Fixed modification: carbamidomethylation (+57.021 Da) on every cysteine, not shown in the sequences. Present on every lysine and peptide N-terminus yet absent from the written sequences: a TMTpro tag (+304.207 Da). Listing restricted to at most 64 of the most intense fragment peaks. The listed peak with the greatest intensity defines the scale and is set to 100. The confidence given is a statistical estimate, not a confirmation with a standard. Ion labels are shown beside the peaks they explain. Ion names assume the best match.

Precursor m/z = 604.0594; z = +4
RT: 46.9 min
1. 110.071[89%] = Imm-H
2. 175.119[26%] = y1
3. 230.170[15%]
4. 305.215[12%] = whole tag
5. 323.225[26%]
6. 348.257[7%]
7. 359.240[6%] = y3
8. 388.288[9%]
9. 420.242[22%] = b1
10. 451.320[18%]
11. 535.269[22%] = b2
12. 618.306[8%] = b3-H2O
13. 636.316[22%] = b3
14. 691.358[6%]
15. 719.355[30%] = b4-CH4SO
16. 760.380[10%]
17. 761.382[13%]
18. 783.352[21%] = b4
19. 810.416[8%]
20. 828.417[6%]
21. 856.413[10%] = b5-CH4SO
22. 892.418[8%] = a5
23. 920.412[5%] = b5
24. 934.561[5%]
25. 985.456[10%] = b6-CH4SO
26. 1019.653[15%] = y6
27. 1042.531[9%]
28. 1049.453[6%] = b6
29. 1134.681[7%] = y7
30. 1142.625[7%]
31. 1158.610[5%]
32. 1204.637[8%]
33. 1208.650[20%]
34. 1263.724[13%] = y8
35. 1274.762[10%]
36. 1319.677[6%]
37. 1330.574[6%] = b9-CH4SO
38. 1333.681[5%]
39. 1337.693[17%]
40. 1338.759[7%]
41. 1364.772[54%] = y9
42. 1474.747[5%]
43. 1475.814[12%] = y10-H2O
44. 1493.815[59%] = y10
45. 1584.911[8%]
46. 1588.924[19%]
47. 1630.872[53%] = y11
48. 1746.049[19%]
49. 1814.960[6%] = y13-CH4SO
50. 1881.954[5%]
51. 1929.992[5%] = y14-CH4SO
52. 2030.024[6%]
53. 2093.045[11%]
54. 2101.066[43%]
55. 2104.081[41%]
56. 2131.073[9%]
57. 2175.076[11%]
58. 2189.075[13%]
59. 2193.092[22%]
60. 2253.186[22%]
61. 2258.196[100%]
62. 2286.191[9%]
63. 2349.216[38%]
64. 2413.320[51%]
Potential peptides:
1. DDTM(ox)HETEDVKEAIR, 0.99
Mods: oxidation on M4
Monoisotopic mass: 2412.2088 Da
Precursor mass error: -0.1 ppm
Intensity explained: 45%
Precursor neutral mass: 2412.208 Da

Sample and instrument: The biological source of the sample is Rattus norvegicus. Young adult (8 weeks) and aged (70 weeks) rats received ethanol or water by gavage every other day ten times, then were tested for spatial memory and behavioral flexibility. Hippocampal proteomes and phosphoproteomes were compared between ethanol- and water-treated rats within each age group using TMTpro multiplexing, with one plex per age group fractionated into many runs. Recorded for this sample: material: hippocampus; time: young adult (8 weeks old at start); tmt mix: ethanol gavage and water gavage rats; fraction: 9. The digestion used trypsin. The instrument used was Q Exactive HF.